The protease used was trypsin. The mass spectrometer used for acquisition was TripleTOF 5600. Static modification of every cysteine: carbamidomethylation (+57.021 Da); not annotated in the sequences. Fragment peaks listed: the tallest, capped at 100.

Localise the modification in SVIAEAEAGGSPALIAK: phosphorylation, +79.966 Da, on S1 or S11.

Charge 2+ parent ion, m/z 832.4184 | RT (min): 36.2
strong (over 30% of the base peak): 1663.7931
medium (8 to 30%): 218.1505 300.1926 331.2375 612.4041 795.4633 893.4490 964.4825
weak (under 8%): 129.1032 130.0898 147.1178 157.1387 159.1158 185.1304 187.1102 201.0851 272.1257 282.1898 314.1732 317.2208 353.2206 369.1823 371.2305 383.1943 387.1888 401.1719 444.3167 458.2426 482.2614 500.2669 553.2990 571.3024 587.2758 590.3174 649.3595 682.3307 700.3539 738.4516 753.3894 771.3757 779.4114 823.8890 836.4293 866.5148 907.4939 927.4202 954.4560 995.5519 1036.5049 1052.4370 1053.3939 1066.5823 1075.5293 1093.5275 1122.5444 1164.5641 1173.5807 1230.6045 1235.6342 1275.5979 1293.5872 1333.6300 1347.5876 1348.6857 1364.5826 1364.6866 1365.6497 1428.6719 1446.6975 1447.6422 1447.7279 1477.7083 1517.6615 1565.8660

ion(s): b3 at 300.1926, y9 at 893.4490 and y10 at 964.4825 | fits: S11 | does not fit: S1. So it is S11: SVIAEAEAGGS[+79.9663]PALIAK.

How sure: 0.99
Peak annotations:
218.1505 → y2
331.2375 → y3
444.3167 → y4
612.4041 → y6
779.4114 → y7
836.4293 → y8
893.4490 → y9
964.4825 → y10
1093.5275 → y11
1164.5641 → y12
1293.5872 → y13
1477.7083 → y15
187.1102 → b2
300.1926 → b3
371.2305 → b4
500.2669 → b5
571.3024 → b6
700.3539 → b7
771.3757 → b8
1052.4370 → b11
1333.6300 → b14
1446.6975 → b15
129.1032 → y1-H2O
738.4516 → y8-H3PO4
795.4633 → y9-H3PO4
866.5148 → y10-H3PO4
995.5519 → y11-H3PO4
1075.5293 → y11-H2O
1066.5823 → y12-H3PO4
1275.5979 → y13-H2O
353.2206 → b4-H2O
482.2614 → b5-H2O
553.2990 → b6-H2O
682.3307 → b7-H2O
753.3894 → b8-H2O
954.4560 → b11-H3PO4
1122.5444 → b13-H3PO4
1235.6342 → b14-H3PO4
1348.6857 → b15-H3PO4
1428.6719 → b15-H2O
159.1158 → a2
185.1304 → int(IA)
201.0851 → int(AE)
272.1257 → int(AEA)
314.1732 → int(IAE)